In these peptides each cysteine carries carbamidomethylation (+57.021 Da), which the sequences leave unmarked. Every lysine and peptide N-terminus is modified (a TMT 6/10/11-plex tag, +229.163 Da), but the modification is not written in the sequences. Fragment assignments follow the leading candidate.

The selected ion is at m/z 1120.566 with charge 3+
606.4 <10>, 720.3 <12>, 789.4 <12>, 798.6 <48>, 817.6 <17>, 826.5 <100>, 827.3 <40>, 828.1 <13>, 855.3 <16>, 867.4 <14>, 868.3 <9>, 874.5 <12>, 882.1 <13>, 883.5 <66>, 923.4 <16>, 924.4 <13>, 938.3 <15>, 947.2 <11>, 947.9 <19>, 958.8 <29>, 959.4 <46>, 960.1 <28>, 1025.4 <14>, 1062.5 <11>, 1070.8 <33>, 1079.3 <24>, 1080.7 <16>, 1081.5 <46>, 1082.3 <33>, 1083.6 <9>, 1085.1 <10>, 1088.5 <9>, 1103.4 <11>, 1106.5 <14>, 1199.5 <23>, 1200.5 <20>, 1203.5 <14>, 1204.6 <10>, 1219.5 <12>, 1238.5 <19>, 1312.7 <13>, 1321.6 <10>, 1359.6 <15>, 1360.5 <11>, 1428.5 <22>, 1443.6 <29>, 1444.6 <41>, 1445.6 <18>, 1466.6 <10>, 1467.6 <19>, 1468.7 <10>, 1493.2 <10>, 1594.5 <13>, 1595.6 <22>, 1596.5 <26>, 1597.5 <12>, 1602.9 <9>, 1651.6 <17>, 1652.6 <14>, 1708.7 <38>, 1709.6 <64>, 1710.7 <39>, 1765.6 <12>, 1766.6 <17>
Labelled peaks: 606.4 [y3 +TEK], 720.3 [y4 +N], 867.4 [y5 +F], 938.3 [y6 +A], 1025.4 [y7 +S], 1199.5 [y9 +SS], 1312.7 [y10 +L], 1594.5 [y13 +PGQ], 1651.6 [y14 +G], 826.5 [y14^2+], 947.9 [y16^2+ +EI], 1219.5 [y21^2+], 923.4 [b6], 1238.5 [b9 +SLD], 1466.6 [b11 +DL], 1595.6 [b12 +E], 1708.7 [b13 +I], 855.3 [b13^2+], 1765.6 [b14 +G], 883.5 [b14^2+], 1081.5 [b18^2+], 1428.5 [b25^2+], 1106.5 [b8-NH3], 868.3 [y5 iso1], 1200.5 [y9 iso1], 1596.5 [b12 iso1], 1652.6 [y14 iso1]
Candidate: ISENSYSLDDLEIGPGQLSSSAFNTEK
Certainty: 99%
Modified residues: only the fixed ones
Calculated mass: 3358.6822 Da
Backbone bonds with an ion: 14 of 26
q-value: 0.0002
Taxon: Sus scrofa
Measured neutral mass: 3358.676 Da

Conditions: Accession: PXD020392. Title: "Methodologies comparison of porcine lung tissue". Sampled organism(s): Sus scrofa domesticus. The sample: material: lung tissue; tmt mix: control and hydrogen sulfide inhalation lung samples; fraction: fraction 4. Enzyme used for proteolysis: trypsin. Data were collected with CID fragmentation on Orbitrap Fusion Lumos. Fragment masses are of low resolution, good to about 0.5 m/z.